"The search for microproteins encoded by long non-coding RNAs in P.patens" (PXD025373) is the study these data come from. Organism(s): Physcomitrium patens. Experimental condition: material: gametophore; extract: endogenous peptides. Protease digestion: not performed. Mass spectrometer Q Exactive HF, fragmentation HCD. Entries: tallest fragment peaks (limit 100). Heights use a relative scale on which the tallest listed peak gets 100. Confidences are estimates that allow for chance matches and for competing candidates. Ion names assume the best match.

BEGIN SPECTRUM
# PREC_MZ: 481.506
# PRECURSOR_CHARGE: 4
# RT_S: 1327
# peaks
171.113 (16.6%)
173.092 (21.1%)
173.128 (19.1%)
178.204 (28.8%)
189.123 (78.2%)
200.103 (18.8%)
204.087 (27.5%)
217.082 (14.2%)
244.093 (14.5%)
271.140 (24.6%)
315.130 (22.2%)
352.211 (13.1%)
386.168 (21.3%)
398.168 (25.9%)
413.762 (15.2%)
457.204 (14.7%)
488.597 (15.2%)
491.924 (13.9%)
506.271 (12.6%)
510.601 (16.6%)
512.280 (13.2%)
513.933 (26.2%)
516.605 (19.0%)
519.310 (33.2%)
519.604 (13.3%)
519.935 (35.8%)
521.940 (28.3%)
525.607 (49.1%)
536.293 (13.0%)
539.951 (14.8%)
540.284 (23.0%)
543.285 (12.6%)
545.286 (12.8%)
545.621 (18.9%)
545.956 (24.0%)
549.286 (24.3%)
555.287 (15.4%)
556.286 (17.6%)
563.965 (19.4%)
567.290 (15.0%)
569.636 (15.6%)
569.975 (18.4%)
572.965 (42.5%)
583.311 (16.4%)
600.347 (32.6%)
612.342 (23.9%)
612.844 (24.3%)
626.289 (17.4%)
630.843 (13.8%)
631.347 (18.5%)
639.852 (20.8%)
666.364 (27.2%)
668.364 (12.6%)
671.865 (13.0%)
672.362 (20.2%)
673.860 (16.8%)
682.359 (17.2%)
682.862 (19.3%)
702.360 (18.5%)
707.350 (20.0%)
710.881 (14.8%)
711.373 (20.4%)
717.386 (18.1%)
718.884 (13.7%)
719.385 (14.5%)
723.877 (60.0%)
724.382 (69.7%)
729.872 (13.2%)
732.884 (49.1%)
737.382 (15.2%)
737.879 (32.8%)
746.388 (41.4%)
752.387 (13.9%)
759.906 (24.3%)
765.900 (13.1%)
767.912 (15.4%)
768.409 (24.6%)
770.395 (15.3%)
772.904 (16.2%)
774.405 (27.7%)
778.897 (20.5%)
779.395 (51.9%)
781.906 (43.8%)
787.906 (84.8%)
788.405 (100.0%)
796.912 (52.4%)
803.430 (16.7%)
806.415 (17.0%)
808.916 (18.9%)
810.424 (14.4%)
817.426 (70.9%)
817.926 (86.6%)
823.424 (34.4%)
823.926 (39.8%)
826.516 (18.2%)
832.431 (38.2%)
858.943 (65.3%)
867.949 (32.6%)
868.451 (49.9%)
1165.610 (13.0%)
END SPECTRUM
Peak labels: y2 +LG = 189.12, b3 +AAQ = 271.14, b4 +D = 386.17, b5 +A = 457.20, b7 +LH = 707.35, b8 +V = 806.42, b14^2 = 717.39, b15^2 +E = 781.91, b16^2 +A = 817.43, b16^3 = 545.29, b17^2 +T = 867.95, y2-18 = 171.11, y13-18^2 = 668.36, y16-18^2 = 817.93, b8-18 = 788.41, b15-18^2 = 772.90, b16-17^2 = 808.92, b17-18^2 = 858.94, int. AQD = 315.13, b16^3 13C = 545.62, b16^3 13C2 = 545.96, b17^2 13C = 868.45
Match: AAQDALHVRAKANSEATLG
Probability correct: 0.99
Runners-up: none found
PTMs: none
Theoretical neutral mass: 1921.9970 Da
Backbone bonds with an ion: 9 of 18
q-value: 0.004
Observed mass: 1921.995 Da
Stretches of unproven order: A1-Q3, L6-H7, R9-S14, L18-G19